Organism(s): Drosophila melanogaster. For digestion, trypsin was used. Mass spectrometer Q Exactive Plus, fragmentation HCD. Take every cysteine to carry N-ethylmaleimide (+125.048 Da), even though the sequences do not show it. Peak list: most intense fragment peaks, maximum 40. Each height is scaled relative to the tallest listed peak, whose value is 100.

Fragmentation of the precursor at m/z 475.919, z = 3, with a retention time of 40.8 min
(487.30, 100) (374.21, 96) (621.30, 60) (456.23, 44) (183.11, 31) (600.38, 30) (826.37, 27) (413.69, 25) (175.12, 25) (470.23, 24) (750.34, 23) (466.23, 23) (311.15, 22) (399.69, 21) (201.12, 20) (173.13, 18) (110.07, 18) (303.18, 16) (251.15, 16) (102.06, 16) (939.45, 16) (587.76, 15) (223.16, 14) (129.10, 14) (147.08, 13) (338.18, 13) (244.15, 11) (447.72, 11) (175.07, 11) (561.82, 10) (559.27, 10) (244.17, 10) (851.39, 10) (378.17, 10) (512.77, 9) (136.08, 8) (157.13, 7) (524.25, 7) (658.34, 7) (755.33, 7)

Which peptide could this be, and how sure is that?
SSEHKDAALLAQR, 99%

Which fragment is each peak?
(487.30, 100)[y4+] (374.21, 96)[y3+] (621.30, 60)[?] (456.23, 44)[?] (183.11, 31)[?] (600.38, 30)[y5+] (826.37, 27)[b8+] (413.69, 25)[b8++] (175.12, 25)[y1+] (470.23, 24)[b9++] (750.34, 23)[?] (466.23, 23)[?] (311.15, 22)[?] (399.69, 21)[?] (201.12, 20)[?] (173.13, 18)[?] (110.07, 18)[Imm-H] (303.18, 16)[y2+] (251.15, 16)[?] (102.06, 16)[Imm-E] (939.45, 16)[b9+] (587.76, 15)[?] (223.16, 14)[?] (129.10, 14)[?] (147.08, 13)[a2+] (338.18, 13)[?] (244.15, 11)[y4++] (447.72, 11)[?] (175.07, 11)[b2+] (561.82, 10)[y10++] (559.27, 10)[?] (244.17, 10)[?] (851.39, 10)[?] (378.17, 10)[b7++] (512.77, 9)[?] (136.08, 8)[?] (157.13, 7)[?] (524.25, 7)[?] (658.34, 7)[?] (755.33, 7)[b7+]
Likely co-fragmented peptide: VTEPGEYR (2+), giving b2+ 201.12, y2+ 338.18, y4+ 524.25, y5+ 621.30, y6+ 750.34, y7+ 851.39